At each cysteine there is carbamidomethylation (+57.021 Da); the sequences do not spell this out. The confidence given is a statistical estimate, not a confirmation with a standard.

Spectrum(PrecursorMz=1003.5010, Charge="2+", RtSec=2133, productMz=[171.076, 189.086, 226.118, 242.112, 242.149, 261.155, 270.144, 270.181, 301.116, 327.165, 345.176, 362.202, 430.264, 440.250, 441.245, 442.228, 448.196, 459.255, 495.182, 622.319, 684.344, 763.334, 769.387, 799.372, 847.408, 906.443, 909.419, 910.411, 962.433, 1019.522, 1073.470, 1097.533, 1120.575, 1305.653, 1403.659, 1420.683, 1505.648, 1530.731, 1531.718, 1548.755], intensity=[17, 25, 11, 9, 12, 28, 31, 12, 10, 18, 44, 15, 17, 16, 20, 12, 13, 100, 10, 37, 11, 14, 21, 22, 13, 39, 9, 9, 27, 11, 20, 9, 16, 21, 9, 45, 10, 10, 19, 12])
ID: STVGLQN(+0.98)GQTIHFYPTNK (0.98)
Calculated mass: 2004.9905 Da | Mass error: -1.5 ppm | Explained intensity: 75% | Backbone bonds with an ion: 12 of 17 | Neutral mass: 2004.987 Da
Peak labels: b2-H2O 171.076 | b2 189.086 | int LQ 242.149 | y2 261.155 | b3-H2O 270.144 | int VGL 270.181 | int QN(+0.98)G 301.116 | b4-H2O 327.165 | b4 345.176 | y3 362.202 | b5-H2O 440.250 | y4-H2O 441.245 | y4-NH3 442.228 | int HFY 448.196 | y4 459.255 | y5 622.319 | y6 769.387 | y7 906.443 | y8 1019.522 | y9 1120.575 | y11 1305.653 | y12-NH3 1403.659 | y12 1420.683 | b14-NH3 1530.731 | y13-NH3 1531.718

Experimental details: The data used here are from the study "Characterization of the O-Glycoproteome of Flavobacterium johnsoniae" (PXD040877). The material is from Flavobacterium johnsoniae UW101. The sample: strain: UW101; extract: SDS-PAGE gel bands, trypsin digest. Digestion enzyme: trypsin. Measurements were performed with Orbitrap Fusion Lumos as the instrument.